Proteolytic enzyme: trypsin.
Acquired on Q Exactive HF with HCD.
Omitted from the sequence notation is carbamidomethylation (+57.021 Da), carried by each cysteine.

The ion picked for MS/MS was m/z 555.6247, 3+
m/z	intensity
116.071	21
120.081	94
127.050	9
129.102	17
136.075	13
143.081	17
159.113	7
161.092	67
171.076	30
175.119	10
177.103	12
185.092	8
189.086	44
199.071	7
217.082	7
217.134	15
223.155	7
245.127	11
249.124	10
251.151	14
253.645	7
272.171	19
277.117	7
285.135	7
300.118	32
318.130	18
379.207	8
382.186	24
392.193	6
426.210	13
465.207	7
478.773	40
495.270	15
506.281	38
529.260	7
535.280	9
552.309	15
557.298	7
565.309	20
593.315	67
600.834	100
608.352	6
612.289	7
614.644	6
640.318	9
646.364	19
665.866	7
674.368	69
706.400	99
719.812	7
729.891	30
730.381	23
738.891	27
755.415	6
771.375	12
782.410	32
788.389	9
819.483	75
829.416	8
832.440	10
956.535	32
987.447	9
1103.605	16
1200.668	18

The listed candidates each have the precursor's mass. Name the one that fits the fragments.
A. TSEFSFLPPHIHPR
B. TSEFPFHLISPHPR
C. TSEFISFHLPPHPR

TSEFPFHLISPHPR, choice B. Counting the matched b and y ions gives 10 for A, 18 for B and 12 for C.

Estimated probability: 99%
Peak labels:
- imm(F), 120.081
- a2, 161.092
- b2-H2O, 171.076
- y1, 175.119
- internal SP, 185.092
- b2, 189.086
- internal SE-H2O, 199.071
- internal SE, 217.082
- internal FP-CO, 217.134
- internal HL-CO, 223.155
- internal FP, 245.127
- internal EF-CO, 249.124
- internal HL, 251.151
- y4++, 253.645
- y2, 272.171
- internal EF, 277.117
- internal FH, 285.135
- b3-H2O, 300.118
- b3, 318.130
- internal PFH, 382.186
- y8++, 478.773
- internal PFHL, 495.270
- y4, 506.281
- internal FPFH, 529.260
- y9++, 552.309
- y5, 593.315
- y10++, 600.834
- internal PFHLI, 608.352
- y11++, 674.368
- y6, 706.400
- y12-H2O++, 729.891
- y12-NH3++, 730.381
- y12++, 738.891
- y13++, 782.410
- y7, 819.483
- y8, 956.535
- y9, 1103.605
- y10, 1200.668